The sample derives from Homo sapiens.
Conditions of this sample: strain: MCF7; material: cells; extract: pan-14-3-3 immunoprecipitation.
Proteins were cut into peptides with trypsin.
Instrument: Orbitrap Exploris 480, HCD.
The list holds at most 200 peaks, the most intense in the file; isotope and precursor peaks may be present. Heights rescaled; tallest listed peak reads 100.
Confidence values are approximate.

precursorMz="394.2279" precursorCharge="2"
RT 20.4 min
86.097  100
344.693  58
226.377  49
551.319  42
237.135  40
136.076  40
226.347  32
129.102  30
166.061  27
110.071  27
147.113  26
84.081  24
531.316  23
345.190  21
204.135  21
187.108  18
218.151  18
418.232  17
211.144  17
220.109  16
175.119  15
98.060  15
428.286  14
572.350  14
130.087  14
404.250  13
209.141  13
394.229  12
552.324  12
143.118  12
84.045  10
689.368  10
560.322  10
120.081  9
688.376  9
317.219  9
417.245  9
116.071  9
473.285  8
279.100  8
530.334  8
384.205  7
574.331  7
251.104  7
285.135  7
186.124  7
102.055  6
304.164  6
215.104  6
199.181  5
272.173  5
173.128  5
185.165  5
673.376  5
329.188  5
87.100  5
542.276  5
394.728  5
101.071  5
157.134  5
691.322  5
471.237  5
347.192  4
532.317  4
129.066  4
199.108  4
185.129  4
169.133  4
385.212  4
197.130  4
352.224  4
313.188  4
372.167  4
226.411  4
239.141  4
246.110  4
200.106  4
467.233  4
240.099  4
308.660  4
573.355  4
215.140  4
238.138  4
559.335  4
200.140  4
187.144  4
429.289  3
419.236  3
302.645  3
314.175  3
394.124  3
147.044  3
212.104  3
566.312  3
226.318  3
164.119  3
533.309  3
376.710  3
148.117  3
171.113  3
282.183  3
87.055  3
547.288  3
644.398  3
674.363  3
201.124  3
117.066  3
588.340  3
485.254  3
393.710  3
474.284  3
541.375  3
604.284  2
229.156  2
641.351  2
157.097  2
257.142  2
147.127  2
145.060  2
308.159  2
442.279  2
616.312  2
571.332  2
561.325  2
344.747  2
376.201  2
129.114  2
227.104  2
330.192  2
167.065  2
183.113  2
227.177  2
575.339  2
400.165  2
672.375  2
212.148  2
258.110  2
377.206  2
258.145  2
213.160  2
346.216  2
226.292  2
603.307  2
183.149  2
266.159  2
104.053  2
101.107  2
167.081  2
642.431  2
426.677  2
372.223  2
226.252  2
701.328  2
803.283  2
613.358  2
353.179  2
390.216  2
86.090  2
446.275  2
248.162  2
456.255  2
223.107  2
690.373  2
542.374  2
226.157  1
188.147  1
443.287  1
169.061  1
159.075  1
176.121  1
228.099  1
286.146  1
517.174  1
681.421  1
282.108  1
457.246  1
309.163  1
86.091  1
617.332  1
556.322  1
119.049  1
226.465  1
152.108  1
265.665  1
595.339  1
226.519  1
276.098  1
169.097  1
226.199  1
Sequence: VHFSIGK
Estimated confidence: 0.99
Lower-ranked matches: none in contention
Modified residues: none
Chemical formula: C37H58N10O9
Calculated mass: 786.4388 Da
Error: +3.1 ppm
Bonds covered: 6 of 6
From protein: E3 ubiquitin-protein ligase MYCBP2 (MYCBP2, O75592)
Residues: 2967-2973
Species: Homo sapiens
Residues whose order the peaks leave open: none
Peak labels: immonium K-NH3 at 84.081, immonium L/I at 86.097, immonium L/I+i at 87.100, immonium K at 101.107, immonium H at 110.071, immonium F at 120.081, y1-H2O at 129.102, y1-NH3 at 130.087, y1 at 147.113, y1+i at 148.117, y2-H2O at 186.124, y2-NH3 at 187.108, y2 at 204.135, a2 at 209.141, b2 at 237.135, b2+i at 238.138, internal SIG at 258.145, y3 at 317.219, y6²⁺ at 344.693, internal HFS at 372.167, b3 at 384.205, b3+i at 385.212, precursor²⁺ at 394.229, precursor²⁺+i at 394.728, y4 at 404.250, b4 at 471.237, internal HFSI at 485.254, y5-H2O at 533.309, y5 at 551.319, y5+i at 552.324, b5-H2O at 566.312, y6 at 688.376